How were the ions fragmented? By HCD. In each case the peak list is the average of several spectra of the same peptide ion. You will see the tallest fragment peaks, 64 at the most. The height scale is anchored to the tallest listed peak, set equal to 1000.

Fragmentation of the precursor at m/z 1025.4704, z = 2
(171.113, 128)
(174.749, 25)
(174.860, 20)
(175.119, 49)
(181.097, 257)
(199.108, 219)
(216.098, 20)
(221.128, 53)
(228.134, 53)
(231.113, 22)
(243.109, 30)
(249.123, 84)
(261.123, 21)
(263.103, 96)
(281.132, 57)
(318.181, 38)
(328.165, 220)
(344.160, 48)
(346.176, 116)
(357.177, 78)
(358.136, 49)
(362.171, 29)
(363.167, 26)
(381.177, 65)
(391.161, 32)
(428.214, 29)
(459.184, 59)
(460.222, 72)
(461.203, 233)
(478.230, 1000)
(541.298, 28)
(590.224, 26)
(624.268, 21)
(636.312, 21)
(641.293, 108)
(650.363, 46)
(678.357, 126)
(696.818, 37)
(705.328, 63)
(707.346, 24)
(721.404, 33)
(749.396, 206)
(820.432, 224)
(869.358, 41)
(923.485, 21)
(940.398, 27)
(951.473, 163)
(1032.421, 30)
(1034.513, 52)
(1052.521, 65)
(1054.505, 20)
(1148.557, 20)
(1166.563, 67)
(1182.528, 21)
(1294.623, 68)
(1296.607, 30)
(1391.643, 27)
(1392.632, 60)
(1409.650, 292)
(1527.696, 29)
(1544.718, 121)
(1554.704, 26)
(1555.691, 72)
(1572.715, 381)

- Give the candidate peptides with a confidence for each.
  INELAHAAMTNQDYPTFN (prob. 0.99)

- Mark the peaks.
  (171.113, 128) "internal PT-28"
(174.749, 25) "?"
(174.860, 20) "?"
(175.119, 49) "?"
(181.097, 257) "internal PT-18"
(199.108, 219) "internal PT"
(216.098, 20) "internal TN"
(221.128, 53) "internal TF-28"
(228.134, 53) "b2"
(231.113, 22) "internal TF-18"
(243.109, 30) "internal NQ"
(249.123, 84) "internal TF"
(261.123, 21) "internal YP"
(263.103, 96) "y2-17"
(281.132, 57) "?"
(318.181, 38) "?"
(328.165, 220) "internal PTF-18"
(344.160, 48) "internal TNQ"
(346.176, 116) "internal PTF"
(357.177, 78) "b3"
(358.136, 49) "internal NQD"
(362.171, 29) "internal YPT"
(363.167, 26) "y3-18"
(381.177, 65) "y3"
(391.161, 32) "?"
(428.214, 29) "internal NELA"
(459.184, 59) "internal TNQD"
(460.222, 72) "y4-18"
(461.203, 233) "y4-17"
(478.230, 1000) "y4"
(541.298, 28) "b5"
(590.224, 26) "?"
(624.268, 21) "y5-17"
(636.312, 21) "?"
(641.293, 108) "y5"
(650.363, 46) "a6"
(678.357, 126) "b6"
(696.818, 37) "b13-17^2"
(705.328, 63) "b13^2"
(707.346, 24) "?"
(721.404, 33) "a7"
(749.396, 206) "b7"
(820.432, 224) "b8"
(869.358, 41) "?"
(923.485, 21) "a9"
(940.398, 27) "?"
(951.473, 163) "b9"
(1032.421, 30) "?"
(1034.513, 52) "b10-18"
(1052.521, 65) "b10"
(1054.505, 20) "?"
(1148.557, 20) "b11-18"
(1166.563, 67) "b11"
(1182.528, 21) "?"
(1294.623, 68) "b12"
(1296.607, 30) "?"
(1391.643, 27) "b13-18"
(1392.632, 60) "b13-17"
(1409.650, 292) "b13"
(1527.696, 29) "?"
(1544.718, 121) "a14"
(1554.704, 26) "b14-18"
(1555.691, 72) "b14-17"
(1572.715, 381) "b14"